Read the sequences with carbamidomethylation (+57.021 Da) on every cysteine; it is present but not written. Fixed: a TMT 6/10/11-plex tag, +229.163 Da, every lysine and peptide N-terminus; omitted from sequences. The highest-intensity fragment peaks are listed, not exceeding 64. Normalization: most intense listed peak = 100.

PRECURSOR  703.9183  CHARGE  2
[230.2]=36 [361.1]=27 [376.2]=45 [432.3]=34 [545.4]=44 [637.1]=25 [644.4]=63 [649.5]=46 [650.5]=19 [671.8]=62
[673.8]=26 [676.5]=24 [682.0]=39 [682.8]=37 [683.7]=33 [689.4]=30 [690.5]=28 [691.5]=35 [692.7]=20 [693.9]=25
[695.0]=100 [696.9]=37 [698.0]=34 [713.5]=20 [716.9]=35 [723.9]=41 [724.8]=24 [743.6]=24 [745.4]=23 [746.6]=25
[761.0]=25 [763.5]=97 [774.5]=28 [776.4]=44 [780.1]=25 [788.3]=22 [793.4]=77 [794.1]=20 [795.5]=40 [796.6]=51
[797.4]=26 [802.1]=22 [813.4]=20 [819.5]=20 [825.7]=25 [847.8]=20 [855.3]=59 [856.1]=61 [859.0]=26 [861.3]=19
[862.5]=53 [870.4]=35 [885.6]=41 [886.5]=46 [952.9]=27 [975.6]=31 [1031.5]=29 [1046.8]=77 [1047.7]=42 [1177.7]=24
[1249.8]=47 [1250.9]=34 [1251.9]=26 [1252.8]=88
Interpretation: MALVNCLK (99%)
PTMs: only the fixed ones | Chemical formula: C56[13C]8H113N13[15N]2O15S2 | Matched intensity: 31% | Bonds covered: 6 of 7 | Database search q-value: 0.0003 | From protein: Serine-protein kinase ATM (ATM, Q13315) | Observed mass: 1405.822 Da | Order not fixed by the main ion series: C6-L7
Annotation:
p-18^2 695.0
y4 763.5
y7 1046.8
b4 644.4
y5 862.5
y3 649.5
y1 376.2
b3 545.4
y7 isotope 1047.7
b2 432.3
y6 975.6
b7 1031.5
b1 361.1
y4-18 745.4
y3 isotope 650.5

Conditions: Organism: Homo sapiens. The peptides result from digestion with trypsin. These are CID spectra acquired on Orbitrap Fusion. MS2 resolution: low (0.5 m/z tolerance).